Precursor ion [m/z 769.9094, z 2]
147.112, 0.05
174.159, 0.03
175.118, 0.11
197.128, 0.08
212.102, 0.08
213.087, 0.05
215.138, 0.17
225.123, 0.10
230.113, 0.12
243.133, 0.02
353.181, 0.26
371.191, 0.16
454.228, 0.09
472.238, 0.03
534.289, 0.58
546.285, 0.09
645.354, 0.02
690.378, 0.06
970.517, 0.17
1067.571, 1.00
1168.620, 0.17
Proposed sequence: ELQTPPEVVAQAEK (confident)
Elemental formula: C67H111N17O24 | Calculated mass: 1537.7988 Da | Precursor error: +3.5 ppm | Share of listed intensity explained: 90% | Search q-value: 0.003 | Precursor neutral mass: 1537.804 Da
What each peak is: y10 = 1067.571, y10++ = 534.289, b3-H2O = 353.181, y9 = 970.517, a2 = 215.138, y11 = 1168.620, b3 = 371.191, int QT = 230.113, b2-H2O = 225.123, b4-H2O = 454.228, y5 = 546.285, int QT-H2O = 212.102, y1 = 147.112, b4 = 472.238, y6 = 645.354, b2 = 243.133

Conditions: The protease here was trypsin. These spectra were measured on Q Exactive HF.